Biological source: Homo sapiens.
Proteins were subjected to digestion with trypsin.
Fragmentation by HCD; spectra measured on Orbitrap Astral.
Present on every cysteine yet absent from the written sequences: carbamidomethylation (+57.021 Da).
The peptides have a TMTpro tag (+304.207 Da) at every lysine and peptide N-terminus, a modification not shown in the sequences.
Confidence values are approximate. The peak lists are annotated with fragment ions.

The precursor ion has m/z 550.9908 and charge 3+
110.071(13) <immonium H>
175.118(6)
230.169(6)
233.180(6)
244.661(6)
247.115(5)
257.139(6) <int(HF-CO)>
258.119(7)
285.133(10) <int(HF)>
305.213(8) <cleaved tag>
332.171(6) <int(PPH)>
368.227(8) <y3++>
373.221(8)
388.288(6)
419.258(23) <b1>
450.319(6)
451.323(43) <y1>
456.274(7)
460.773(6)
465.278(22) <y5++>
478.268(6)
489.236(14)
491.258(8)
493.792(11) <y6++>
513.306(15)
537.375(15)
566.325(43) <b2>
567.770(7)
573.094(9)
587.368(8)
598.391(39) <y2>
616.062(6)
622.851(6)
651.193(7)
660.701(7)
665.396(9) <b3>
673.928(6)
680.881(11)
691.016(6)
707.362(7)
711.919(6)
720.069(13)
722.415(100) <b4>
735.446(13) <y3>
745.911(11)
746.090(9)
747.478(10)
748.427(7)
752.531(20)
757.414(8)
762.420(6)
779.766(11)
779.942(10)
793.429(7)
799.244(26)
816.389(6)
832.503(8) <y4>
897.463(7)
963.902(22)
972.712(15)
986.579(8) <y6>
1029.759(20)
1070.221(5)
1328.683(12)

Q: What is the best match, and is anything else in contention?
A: NFVGPPHFK - 0.99